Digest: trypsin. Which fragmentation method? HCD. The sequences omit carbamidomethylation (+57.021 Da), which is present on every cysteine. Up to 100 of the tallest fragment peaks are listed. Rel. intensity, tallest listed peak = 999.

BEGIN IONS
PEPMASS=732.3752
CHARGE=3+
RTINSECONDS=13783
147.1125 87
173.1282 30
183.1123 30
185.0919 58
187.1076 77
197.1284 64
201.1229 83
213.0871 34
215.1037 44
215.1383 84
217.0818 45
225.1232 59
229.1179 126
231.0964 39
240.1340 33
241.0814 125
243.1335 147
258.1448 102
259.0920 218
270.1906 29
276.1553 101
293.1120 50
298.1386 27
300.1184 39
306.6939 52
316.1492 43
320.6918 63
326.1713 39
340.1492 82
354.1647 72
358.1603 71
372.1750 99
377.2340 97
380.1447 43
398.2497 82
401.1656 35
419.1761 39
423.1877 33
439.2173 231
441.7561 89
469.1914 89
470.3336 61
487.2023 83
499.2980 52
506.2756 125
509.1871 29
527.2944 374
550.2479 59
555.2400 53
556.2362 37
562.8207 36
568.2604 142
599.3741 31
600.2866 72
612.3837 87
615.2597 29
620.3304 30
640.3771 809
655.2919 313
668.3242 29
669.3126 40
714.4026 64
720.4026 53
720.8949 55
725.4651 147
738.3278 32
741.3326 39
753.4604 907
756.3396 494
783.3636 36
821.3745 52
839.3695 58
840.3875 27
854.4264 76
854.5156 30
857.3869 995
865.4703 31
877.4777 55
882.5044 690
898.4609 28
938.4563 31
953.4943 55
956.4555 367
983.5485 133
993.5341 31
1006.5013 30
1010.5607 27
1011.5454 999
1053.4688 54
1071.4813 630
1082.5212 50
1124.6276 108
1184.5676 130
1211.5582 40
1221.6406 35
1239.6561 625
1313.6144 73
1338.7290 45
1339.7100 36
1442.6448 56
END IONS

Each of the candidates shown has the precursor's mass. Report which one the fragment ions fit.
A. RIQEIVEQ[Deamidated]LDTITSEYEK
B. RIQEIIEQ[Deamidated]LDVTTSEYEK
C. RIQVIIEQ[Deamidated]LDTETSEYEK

B.

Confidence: 0.99
Interpreted peaks: y1+ 147.1125 | y2+ 276.1553 | y3+ 439.2173 | y4+ 568.2604 | y5+ 655.2919 | y6+ 756.3396 | y7+ 857.3869 | y8+ 956.4555 | y9+ 1071.4813 | y10+ 1184.5676 | y11+ 1313.6144 | y12+ 1442.6448 | b2+ 270.1906 | b3+ 398.2497 | b4+ 527.2944 | b5+ 640.3771 | b5++ 320.6918 | b6+ 753.4604 | b6++ 377.2340 | b7+ 882.5044 | b7++ 441.7561 | b8+ 1011.5454 | b8++ 506.2756 | b9+ 1124.6276 | b9++ 562.8207 | b10+ 1239.6561 | b10++ 620.3304 | b11+ 1338.7290 | y2-H2O+ 258.1448 | y4-H2O+ 550.2479 | y6-H2O+ 738.3278 | y7-H2O+ 839.3695 | y9-H2O+ 1053.4688 | b7-NH3+ 865.4703 | b8-H2O+ 993.5341 | b10-H2O+ 1221.6406 | a4+ 499.2980 | a5+ 612.3837 | a6+ 725.4651 | a8+ 983.5485 | int. VT-CO 173.1282 | int. VT-H2O 183.1123 | int. DV-CO 187.1076 | int. VT 201.1229 | int. DV 215.1037 | int. EI-CO 215.1383 | int. SE 217.0818 | int. EI-H2O 225.1232 | int. LD 229.1179 | int. EQ[Deamidated]-CO 231.0964 | int. EQ[Deamidated]-H2O 241.0814 | int. EI 243.1335 | int. EQ[Deamidated] 259.0920 | int. EY 293.1120 | int. DVT-H2O 298.1386 | int. DVT 316.1492 | int. IEQ[Deamidated]-H2O 354.1647 | int. Q[Deamidated]LD 358.1603 | int. IEQ[Deamidated] 372.1750 | int. SEY 380.1447 | int. TTSE 419.1761 | int. EQ[Deamidated]LD 487.2023 | int. SEYE 509.1871